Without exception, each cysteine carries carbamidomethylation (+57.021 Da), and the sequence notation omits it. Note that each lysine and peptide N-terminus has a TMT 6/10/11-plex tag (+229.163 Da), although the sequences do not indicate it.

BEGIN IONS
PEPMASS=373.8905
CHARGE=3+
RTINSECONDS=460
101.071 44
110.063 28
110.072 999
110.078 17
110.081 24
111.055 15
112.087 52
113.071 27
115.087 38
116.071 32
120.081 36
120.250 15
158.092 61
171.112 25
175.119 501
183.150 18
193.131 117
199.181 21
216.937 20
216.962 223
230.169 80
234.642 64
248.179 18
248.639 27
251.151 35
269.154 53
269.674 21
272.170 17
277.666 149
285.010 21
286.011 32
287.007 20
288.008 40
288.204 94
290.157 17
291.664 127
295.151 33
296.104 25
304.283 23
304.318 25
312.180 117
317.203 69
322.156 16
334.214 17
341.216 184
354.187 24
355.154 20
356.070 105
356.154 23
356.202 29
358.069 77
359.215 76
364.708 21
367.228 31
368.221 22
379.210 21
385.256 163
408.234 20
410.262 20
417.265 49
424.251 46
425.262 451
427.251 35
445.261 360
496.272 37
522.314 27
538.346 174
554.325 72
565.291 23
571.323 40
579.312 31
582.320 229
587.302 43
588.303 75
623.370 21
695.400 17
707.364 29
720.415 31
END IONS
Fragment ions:
imm(H)	110.072
y(1)	175.119
y(3)	425.262
b(2)	445.261
b(3)	582.320
y(4)	538.346
b(3)²⁺	291.664
y(2)	312.180
cleaved tag	230.169
a(3)	554.325
b(1)	317.203
y(1)-NH3	158.092
imm(R-NH3)	112.087
a(2)	417.265
imm(Q)	101.071
internal HI	251.151
b(2)-H2O	427.251
y(2)-NH3	295.151
b(3)-NH3	565.291
internal QHI	379.210
y(4)²⁺	269.674
y(3)-NH3	408.234
b(4)	695.400
Peptide: SQHIIHR
Chance of being right: 0.99
Lower-ranked matches: nothing close
Modified residues: only the fixed ones
Molecular formula: C46[13C]4H83N16[15N]O12
Precursor mass error: -1.3 ppm
Intensity explained: 59%
Bonds covered: 6 of 6
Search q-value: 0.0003
Protein match: Serine/threonine-protein kinase 32C (Stk32c, D4A3D9)
Residues whose order the peaks leave open: none

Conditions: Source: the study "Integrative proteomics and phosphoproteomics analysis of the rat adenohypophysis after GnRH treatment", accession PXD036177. This sample is of Rattus norvegicus origin. Peptides were generated by digestion with trypsin. Instrument: Q Exactive HF; fragmentation: HCD.